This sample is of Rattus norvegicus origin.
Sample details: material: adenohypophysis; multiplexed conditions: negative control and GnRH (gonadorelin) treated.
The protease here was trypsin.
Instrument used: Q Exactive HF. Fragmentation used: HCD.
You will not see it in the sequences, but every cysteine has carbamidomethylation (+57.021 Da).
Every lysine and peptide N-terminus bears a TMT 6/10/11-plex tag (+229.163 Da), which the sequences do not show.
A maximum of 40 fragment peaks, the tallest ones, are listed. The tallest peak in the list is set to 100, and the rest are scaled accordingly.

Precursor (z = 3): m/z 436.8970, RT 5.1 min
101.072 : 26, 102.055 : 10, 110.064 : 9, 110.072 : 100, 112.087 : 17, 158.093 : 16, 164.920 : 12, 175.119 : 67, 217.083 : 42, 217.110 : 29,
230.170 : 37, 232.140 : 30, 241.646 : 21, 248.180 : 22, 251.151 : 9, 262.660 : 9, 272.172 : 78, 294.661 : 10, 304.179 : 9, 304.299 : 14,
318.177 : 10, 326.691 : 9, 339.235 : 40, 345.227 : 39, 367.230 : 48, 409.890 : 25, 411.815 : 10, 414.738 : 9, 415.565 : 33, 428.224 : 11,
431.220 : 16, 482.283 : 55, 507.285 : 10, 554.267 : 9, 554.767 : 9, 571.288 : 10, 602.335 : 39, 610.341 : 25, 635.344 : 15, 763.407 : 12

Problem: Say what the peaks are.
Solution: 175.119 y1 +R | 232.140 y2 +G | 345.227 y3 +L | 482.283 y4 +H | 241.646 y4++ | 610.341 y5 +Q | 367.230 b1 +H | 571.288 b3 +M[+15.9949]G | 158.093 y1-NH3 | 635.344 b4-CH4SO | 763.407 b5-CH4SO | 339.235 a1 | 415.565 p-CH4SO+++ | 431.220 p-NH3+++ | 251.151 int HL | 101.072 immonium Q | 110.072 immonium H | 112.087 immonium R-NH3 | 230.170 intact tag

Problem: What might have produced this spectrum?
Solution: HM[+15.9949]GQQHLGR
Reliability: confident, 99%

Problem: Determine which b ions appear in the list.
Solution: b1 and b3.

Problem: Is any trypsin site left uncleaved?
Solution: Zero missed sites.

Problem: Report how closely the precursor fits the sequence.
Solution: The error is -2.1 ppm, given a calculated m/z of 436.8979.